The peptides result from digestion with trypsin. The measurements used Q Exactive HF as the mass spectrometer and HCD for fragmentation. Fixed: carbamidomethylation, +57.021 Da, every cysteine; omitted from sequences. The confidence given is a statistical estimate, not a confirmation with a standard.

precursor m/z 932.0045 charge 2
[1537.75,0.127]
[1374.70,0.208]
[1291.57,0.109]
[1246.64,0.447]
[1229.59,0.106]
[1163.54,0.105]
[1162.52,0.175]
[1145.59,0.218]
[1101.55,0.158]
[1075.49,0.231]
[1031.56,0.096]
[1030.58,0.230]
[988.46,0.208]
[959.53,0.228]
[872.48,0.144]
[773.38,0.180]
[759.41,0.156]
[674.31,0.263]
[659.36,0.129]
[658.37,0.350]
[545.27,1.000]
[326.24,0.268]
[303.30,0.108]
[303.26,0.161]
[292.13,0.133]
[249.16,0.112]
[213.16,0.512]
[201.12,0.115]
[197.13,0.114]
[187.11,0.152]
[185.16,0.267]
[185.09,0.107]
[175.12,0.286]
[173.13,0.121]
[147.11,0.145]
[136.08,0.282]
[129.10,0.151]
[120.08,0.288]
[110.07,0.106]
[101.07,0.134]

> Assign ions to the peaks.
immonium Q (101.07), immonium Y (136.08), SL-CO internal (173.13), y1 (175.12), a2 (185.16), SL internal (201.12), b2 (213.16), YQ internal (292.13), b3 (326.24), y5 (658.37), y6 (759.41), y8 (959.53), y10 (1145.59), y11 (1246.64), y12 (1374.70), y13 (1537.75)

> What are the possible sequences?
IVLYQTDASLTPWTVR
Est. probability: 99%

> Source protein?
Patatin-like phospholipase domain-containing protein 6 (PNPLA6, Q8IY17), residues 851 to 866.